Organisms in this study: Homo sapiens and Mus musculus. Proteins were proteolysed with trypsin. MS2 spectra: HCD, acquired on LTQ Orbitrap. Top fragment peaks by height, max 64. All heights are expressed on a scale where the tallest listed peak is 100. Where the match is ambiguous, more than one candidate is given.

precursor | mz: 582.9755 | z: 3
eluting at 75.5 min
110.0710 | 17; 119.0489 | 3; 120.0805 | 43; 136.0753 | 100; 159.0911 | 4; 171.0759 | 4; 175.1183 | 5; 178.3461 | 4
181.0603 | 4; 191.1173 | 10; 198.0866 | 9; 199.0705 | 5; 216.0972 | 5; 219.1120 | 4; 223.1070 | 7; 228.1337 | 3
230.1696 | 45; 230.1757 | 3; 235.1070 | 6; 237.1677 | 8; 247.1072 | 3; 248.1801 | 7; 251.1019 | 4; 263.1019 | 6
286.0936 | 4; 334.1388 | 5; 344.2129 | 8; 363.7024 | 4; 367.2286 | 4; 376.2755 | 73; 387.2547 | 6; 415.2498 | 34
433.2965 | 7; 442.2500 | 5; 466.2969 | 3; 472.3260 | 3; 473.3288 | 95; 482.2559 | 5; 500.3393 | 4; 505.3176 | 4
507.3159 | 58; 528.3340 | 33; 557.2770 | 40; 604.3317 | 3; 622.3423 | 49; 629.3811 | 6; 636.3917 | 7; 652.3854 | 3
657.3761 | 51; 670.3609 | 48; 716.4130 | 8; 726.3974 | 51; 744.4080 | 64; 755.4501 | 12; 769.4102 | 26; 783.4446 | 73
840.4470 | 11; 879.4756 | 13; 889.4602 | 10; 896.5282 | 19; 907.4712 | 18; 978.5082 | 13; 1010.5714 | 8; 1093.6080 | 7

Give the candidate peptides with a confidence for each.
[TMT6plex]-NALESYAFN[Deamidated]MK[TMT6plex]
Estimated probability: 99%

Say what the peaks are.
136.0753,imm Y
376.2755,y(1)+
744.4080,b(5)+
507.3159,y(2)+
657.3761,b(4)+
726.3974,b(5)-H2O+
622.3423,y(3)+
230.1696,tag ion
120.0805,imm F
415.2498,b(2)+
528.3340,b(3)+
769.4102,y(4)+
907.4712,b(6)+
879.4756,a(6)+
978.5082,b(7)+
840.4470,y(5)+
889.4602,b(6)-H2O+
191.1173,internal AF-CO
344.2129,b(1)+
716.4130,a(5)+
223.1070,internal SY-CO
629.3811,a(4)+
263.1019,internal FN[Deamidated]
235.1070,internal YA
387.2547,a(2)+
334.1388,internal AFN[Deamidated]
500.3393,a(3)+
219.1120,internal AF
251.1019,internal SY
604.3317,y(3)-H2O+

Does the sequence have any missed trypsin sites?
No missed sites.

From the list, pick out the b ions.
b1, b2, b3, b4, b5, b6 and b7.

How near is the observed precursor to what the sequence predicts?
The computed m/z is 582.9761; the error is therefore -1.0 ppm.